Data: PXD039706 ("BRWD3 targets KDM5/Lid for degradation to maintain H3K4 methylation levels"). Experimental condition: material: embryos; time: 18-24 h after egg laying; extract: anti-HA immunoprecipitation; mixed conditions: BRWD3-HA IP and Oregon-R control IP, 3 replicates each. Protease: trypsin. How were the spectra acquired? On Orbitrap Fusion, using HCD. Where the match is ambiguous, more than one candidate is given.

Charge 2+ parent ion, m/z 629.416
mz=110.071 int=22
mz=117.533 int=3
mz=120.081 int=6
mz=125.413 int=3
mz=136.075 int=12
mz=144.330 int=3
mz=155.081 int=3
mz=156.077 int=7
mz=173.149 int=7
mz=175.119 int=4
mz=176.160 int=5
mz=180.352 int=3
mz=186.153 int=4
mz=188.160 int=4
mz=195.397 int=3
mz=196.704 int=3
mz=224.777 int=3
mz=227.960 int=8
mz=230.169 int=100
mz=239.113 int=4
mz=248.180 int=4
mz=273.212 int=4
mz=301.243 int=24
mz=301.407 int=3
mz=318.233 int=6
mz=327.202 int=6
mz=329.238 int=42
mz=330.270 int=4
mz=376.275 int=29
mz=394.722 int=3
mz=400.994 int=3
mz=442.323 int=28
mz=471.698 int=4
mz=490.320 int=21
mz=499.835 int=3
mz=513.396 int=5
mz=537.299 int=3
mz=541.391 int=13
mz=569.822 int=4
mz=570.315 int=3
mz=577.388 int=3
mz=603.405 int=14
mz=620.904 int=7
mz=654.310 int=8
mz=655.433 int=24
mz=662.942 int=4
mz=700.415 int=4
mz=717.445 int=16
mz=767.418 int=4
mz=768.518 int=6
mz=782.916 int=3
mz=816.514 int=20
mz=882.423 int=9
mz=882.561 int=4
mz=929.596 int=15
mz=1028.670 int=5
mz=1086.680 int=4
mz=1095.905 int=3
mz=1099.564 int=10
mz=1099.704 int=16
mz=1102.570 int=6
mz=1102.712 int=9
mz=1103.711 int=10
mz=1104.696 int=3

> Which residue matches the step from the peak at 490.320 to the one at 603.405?
A residue mass of 113.084, that of leucine or isoleucine (L/I), matches the observed gap of 113.085.

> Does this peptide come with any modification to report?
Yes. Reportable: a TMT 6/10/11-plex tag on the N-terminus and a TMT 6/10/11-plex tag on K7.

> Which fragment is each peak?
| m/z | ion |
|---|---|
| 376.275 | y1 |
| 490.320 | y2 |
| 603.405 | y3 |
| 717.445 | y4 |
| 816.514 | y5 |
| 929.596 | y6 |
| 329.238 | b1 |
| 442.323 | b2 |
| 541.391 | b3 |
| 655.433 | b4 |
| 768.518 | b5 |
| 882.561 | b6 |
| 700.415 | y4-NH3 |
| 301.243 | a1 |
| 513.396 | a3 |
| 620.904 | p-NH3++ |
| 327.202 | internal IVN |
| 230.169 | tag ion |

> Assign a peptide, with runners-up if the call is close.
[+229.1629]-VIVNLNK[+229.1629], probability 0.99